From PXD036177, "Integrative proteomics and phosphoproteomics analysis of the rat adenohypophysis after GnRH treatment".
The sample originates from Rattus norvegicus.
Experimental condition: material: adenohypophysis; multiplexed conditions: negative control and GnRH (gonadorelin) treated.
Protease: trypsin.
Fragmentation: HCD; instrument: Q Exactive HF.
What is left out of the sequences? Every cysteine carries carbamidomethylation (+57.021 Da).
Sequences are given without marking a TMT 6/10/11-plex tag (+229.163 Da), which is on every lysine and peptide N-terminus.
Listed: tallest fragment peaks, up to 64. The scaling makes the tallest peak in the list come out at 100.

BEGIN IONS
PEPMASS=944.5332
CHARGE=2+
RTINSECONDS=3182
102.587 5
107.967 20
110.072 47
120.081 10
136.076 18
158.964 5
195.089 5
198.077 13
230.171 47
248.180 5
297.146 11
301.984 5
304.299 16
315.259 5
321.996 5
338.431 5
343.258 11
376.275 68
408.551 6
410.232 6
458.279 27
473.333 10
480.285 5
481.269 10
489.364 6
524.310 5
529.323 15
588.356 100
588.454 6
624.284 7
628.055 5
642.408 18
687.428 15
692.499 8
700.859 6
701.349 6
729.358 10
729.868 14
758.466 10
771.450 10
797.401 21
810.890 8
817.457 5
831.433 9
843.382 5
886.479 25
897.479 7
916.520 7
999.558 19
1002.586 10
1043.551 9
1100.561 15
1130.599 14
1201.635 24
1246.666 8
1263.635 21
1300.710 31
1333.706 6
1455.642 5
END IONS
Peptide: LDAIEDLMAVPDK
Estimated confidence: high, 99%
Theoretical neutral mass: 1887.0429 Da
Error: +4.7 ppm
Share of listed intensity explained: 54%
Cleavages seen: 11 of 12
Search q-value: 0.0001
Protein match: DNA mismatch repair protein (Msh6, D4A0U9)
Taxon: Rattus norvegicus
Measured neutral mass: 1887.052 Da
Order not fixed by the main ion series: P11-D12
Fragment matches:
588.356  y3
376.275  y1
230.171  cleaved tag
1300.710  b10
458.279  b2
886.479  b6
1201.635  b9
999.558  b7
642.408  b4
687.428  y4
529.323  b3
1130.599  b8
343.258  b1
758.466  y5
771.450  b5
1002.586  y7
1246.666  y9
315.259  a1